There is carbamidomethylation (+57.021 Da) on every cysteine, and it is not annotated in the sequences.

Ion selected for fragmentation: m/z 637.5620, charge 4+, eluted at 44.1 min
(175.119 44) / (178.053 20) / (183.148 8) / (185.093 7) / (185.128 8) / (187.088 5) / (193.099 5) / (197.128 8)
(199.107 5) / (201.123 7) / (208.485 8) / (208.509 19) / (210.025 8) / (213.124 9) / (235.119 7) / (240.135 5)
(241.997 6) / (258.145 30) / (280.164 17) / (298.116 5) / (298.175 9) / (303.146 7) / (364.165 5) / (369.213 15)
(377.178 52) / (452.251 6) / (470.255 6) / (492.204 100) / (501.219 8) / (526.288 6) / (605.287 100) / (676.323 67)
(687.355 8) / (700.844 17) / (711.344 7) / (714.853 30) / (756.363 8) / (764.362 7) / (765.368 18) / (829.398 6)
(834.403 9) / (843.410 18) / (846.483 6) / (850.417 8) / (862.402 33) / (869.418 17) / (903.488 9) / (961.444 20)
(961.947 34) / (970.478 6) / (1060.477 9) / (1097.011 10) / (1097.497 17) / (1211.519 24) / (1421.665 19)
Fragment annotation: 175.119 y_1 +R | 377.178 y_3 +SD | 492.204 y_4 +D | 605.287 y_5 +L | 303.146 y_5++ | 676.323 y_6 +A | 862.402 y_7 +W | 1211.519 y_10 +GYE | 1421.665 y_12 +PI | 711.344 y_12++ | 961.444 y_16++ | 1097.011 y_19++ +SLA | 258.145 b_3 +GVT | 843.410 b_16++ | 240.135 b_3-H2O | 834.403 b_16-H2O++ | 185.093 internal PS | 185.128 internal LA | 199.107 internal TP | 201.123 internal VT | 235.119 internal PH | 280.164 internal VTP-H2O | 298.175 internal VTP | 369.213 internal PSLA | 501.219 internal PHEH | 961.947 y_16++ iso1
Ranked matches:
* GVTPSLAPHEHPIGYEWALDSDR, very high
PTMs: none | Chemical formula: C114H167N31O36 | Calculated monoisotopic mass: 2546.2190 Da | Error: -0.0 ppm | Cleavages seen: 11 of 22 | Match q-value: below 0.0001 | Protein match: Gamma-glutamyl phosphate reductase (RAM_36295, A0A9R0P3J1) | Residues: 289-311 | Taxon: Amycolatopsis mediterranei | Observed mass: 2546.219 Da | Stretches of unproven order: G1-T3, S5-A7, P8-H11, P12-I13, G14-E16, S21-D22

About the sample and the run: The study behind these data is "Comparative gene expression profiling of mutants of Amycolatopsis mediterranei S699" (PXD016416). The sample material stems from Amycolatopsis mediterranei S699. Proteolysis: trypsin. Instrument for these spectra: Q Exactive.